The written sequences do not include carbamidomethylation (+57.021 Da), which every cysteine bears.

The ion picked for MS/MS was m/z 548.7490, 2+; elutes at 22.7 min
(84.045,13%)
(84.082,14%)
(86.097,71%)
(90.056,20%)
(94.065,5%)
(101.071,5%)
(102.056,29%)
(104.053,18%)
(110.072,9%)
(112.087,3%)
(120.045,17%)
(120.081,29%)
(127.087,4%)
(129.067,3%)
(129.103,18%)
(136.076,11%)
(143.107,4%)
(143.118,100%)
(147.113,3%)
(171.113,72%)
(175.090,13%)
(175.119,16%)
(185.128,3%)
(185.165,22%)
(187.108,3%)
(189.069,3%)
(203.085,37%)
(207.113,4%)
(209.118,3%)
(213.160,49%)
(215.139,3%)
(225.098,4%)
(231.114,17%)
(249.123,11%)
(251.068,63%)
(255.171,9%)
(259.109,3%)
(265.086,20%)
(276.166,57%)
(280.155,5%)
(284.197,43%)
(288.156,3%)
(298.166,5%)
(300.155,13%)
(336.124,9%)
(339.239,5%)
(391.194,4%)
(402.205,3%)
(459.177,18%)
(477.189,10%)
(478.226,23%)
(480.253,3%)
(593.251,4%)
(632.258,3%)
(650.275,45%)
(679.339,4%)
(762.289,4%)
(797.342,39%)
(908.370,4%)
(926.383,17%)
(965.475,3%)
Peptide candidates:
1. GLEFGDSDTR | near certain, 99%
Mods: none; Elemental formula: C45H69N13O19; Share of listed intensity explained: 51%; Protein: Alginate export domain-containing protein (MXAN_5375, Q1D1E8); Protein's organism: Myxococcus xanthus; Stretches of unproven order: G1-L2
Interpreted peaks: a2+ 143.118, b2+ 171.113, imm L/I 86.097, y2+ 276.166, y6+ 650.275, y7+ 797.342, imm F 120.081, imm E 102.056, y4+ 478.226, y8+ 926.383, y1+ 175.119, imm E-H2O 84.045, b3+ 300.155, y8-H2O+ 908.370, y3+ 391.194, y5+ 593.251, y6-H2O+ 632.258, imm R-NH3 112.087

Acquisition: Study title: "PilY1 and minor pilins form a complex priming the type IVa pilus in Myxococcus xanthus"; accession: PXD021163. Species sampled: Myxococcus xanthus DK 1622. Sample conditions: strain: DK1622 derivative. Enzyme: trypsin. Data were collected on Q Exactive.